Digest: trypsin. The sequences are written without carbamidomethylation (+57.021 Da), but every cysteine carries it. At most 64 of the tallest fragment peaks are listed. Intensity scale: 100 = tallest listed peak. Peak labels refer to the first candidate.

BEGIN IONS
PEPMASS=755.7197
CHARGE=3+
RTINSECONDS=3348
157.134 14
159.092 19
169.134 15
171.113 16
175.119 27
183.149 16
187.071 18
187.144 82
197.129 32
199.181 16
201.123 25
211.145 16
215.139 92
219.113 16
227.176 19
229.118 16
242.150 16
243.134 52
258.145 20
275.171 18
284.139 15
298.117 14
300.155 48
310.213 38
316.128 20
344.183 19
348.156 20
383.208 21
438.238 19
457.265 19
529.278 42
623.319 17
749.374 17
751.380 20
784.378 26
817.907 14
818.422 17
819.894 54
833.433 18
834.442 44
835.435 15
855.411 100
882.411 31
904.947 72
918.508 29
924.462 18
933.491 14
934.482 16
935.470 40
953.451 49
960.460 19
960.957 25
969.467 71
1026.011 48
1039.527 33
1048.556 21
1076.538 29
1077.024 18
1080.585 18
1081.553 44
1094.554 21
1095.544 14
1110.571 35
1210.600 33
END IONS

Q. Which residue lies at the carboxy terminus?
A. K = lysine.

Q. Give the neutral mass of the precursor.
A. That works out to 2264.137 Da: (m/z − 1.00728) × 3.

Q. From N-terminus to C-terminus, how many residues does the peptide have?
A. Number of residues: 20.

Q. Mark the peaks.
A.
275.171: y2 +QK
438.238: y3 +Y
623.319: y5 +NA
751.380: y6 +Q
882.411: y7 +M
953.451: y8 +A
1081.553: y9 +K
1210.600: y10 +E
784.378: y13(2+) +EDL
819.894: y14(2+) +A
855.411: y15(2+) +A
904.947: y16(2+) +V
969.467: y17(2+) +E
1026.011: y18(2+) +I
1076.538: y19(2+) +T
215.139: b2 +LT
457.265: b4 +IE
258.145: y2-NH3
960.460: y17-H2O(2+)
960.957: y17-NH3(2+)
197.129: b2-H2O
310.213: b3-H2O
924.462: b9-H2O
749.374: b14-NH3(2+)
187.144: a2
171.113: int VA
201.123: int EV-CO
229.118: int EV
242.150: int VAA
243.134: int IE
300.155: int EVA
344.183: int TIE

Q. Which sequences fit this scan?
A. {"LTIEVAAEDLEKAMQNAYQK": "99%"}